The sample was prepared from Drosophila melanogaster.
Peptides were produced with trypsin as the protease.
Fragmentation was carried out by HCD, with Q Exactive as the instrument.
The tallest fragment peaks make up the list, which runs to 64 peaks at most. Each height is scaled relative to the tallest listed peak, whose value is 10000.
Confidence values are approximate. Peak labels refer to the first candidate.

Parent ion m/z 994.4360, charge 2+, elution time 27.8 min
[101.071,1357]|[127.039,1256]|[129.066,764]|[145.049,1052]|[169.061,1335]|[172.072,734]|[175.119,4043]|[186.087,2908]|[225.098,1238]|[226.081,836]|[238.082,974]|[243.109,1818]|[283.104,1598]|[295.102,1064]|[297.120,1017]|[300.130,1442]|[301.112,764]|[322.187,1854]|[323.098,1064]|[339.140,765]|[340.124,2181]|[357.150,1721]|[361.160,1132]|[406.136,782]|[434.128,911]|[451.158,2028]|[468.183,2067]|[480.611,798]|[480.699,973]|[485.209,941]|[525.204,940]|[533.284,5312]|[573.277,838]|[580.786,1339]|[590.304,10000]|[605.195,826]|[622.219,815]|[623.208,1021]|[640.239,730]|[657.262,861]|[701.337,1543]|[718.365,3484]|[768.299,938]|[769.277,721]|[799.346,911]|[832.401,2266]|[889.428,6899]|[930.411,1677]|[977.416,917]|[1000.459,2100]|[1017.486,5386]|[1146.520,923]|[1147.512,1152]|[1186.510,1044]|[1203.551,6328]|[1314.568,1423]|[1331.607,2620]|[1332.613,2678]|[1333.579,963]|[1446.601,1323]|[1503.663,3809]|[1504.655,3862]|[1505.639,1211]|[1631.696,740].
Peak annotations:
175.119: y1 +R
322.187: y2 +F
533.284: y4 +PN
590.304: y5 +G
718.365: y6 +Q
832.401: y7 +N
889.428: y8 +G
1017.486: y9 +Q
1146.520: y10 +E
1203.551: y11 +G
1331.607: y12 +Q
1503.663: y14 +GD
186.087: b2 +GQ
243.109: b3 +G
357.150: b4 +N
485.209: b5 +Q
657.262: b7 +GD
573.277: y5-17
701.337: y6-17
1000.459: y9-17
169.061: b2-17
225.098: b3-18
226.081: b3-17
339.140: b4-18
340.124: b4-17
468.183: b5-17
525.204: b6-17
172.072: int. GN
300.130: int. QGN
301.112: int. QGD
101.071: Q immonium
1332.613: y12 isotope
1504.655: y14 isotope
Rank 1: GQGNQGDQGEQGNQGPNFR, 0.99
Modifications: none | Formula: C78H118N30O32 | Theoretical neutral mass: 1986.8528 Da | Bond coverage: 15 of 18 | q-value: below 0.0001 | From protein: Protein no-on-transient A (nonA-l, Q7JPC7) | Location: 157-175 | Order not shown by the fragments: G1-Q2, G6-D7, P16-N17